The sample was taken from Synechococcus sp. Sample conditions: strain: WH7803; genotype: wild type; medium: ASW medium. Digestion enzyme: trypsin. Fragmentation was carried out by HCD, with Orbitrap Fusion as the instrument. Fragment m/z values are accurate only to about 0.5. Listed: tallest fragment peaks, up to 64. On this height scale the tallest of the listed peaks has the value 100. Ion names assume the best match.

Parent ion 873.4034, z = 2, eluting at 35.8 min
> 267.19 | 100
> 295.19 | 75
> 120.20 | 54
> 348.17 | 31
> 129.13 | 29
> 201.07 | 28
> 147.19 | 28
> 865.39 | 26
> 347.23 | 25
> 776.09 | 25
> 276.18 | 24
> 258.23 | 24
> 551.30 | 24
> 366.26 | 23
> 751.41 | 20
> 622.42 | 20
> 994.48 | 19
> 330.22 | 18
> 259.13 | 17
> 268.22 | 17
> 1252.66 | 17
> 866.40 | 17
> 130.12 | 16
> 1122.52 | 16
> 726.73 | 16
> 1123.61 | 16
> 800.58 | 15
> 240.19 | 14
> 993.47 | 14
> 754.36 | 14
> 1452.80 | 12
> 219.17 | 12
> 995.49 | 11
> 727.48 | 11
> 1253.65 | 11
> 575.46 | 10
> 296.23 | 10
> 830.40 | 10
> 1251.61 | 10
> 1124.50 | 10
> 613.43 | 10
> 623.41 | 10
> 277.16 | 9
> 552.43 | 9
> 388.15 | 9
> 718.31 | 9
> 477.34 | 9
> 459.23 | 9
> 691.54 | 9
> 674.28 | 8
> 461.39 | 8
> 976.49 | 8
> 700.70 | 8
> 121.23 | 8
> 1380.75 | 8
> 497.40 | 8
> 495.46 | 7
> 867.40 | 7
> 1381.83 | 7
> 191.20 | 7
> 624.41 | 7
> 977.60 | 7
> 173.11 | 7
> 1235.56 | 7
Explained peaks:
- 147.19: y_1
- 276.18: y_2
- 347.23: y_3
- 551.30: y_5
- 622.42: y_6
- 751.41: y_7
- 865.39: y_8
- 993.47: y_9
- 497.40: y_9++
- 1122.52: y_10
- 1251.61: y_11
- 1380.75: y_12
- 295.19: b_2
- 366.26: b_3
- 495.46: b_4
- 1252.66: b_11
- 129.13: y_1-H2O
- 258.23: y_2-H2O
- 330.22: y_3-NH3
- 976.49: y_9-NH3
- 348.17: b_3-H2O
- 1235.56: b_11-NH3
- 267.19: a_2
- 477.34: b_4-H2O or y_4-NH3
- 552.43: y_5 13C
- 623.41: y_6 13C
- 866.40: y_8 13C
- 1253.65: b_11 13C
- 1381.83: y_12 13C
Top candidate: FFAEEEKNEAGFAEK
Reliability: firm
Monoisotopic mass: 1744.7944 Da | Precursor error: -1.2 ppm | Explained intensity: 57% | Backbone bonds with an ion: 13 of 14